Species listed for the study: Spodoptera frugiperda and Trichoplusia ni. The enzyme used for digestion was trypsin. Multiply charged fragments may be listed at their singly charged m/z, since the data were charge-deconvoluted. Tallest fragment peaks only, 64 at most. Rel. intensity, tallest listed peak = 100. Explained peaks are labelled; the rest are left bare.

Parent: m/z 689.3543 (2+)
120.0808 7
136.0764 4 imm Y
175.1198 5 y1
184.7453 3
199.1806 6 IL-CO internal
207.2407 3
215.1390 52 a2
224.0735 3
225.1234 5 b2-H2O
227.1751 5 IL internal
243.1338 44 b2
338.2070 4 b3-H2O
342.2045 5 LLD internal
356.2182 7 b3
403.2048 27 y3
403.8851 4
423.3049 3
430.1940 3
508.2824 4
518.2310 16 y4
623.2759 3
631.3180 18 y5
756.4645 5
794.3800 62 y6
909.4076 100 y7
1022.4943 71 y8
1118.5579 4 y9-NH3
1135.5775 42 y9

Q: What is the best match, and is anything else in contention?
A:
1. EILLDYIDNNR (confidence 0.99)